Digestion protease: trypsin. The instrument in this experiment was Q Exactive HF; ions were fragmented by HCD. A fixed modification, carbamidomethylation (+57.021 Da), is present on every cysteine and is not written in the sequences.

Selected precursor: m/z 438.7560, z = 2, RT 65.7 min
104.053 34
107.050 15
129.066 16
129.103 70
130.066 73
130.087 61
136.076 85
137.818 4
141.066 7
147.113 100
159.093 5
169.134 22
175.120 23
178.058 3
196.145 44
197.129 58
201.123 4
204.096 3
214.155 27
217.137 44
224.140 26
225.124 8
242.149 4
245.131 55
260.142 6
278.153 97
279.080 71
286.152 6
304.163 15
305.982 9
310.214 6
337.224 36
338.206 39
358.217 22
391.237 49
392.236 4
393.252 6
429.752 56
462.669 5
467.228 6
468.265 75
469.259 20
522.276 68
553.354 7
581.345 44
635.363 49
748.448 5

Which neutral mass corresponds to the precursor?
875.497 Da = 2 × (m/z − 1.00728).

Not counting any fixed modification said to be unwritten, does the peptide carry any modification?
No, none.

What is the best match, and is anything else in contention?
QLLMIMK (0.99)

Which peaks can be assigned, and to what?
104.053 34 Imm-M
107.050 15 ?
129.066 16 ?
129.103 70 y1-18
130.066 73 ?
130.087 61 y1-17
136.076 85 ?
137.818 4 ?
141.066 7 ?
147.113 100 y1
159.093 5 ?
169.134 22 ?
175.120 23 ?
178.058 3 ?
196.145 44 ?
197.129 58 ?
201.123 4 ?
204.096 3 ?
214.155 27 a2
217.137 44 internal LM-28
224.140 26 b2-18
225.124 8 b2-17
242.149 4 b2
245.131 55 internal LM
260.142 6 y2-18
278.153 97 y2
279.080 71 ?
286.152 6 ?
304.163 15 ?
305.982 9 ?
310.214 6 ?
337.224 36 b3-18
338.206 39 b3-17
358.217 22 internal LLM
391.237 49 y3
392.236 4 ?
393.252 6 ?
429.752 56 precursor-18^2+
462.669 5 ?
467.228 6 ?
468.265 75 b4-18
469.259 20 ?
522.276 68 y4
553.354 7 ?
581.345 44 b5-18
635.363 49 y5
748.448 5 y6

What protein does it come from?
Pyruvate carboxylase (pycA, Q18CA4), residues 1137 to 1143.

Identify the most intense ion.
The peak at m/z 147.113 is the ion y1, which here means the last residue (K), charge 1+.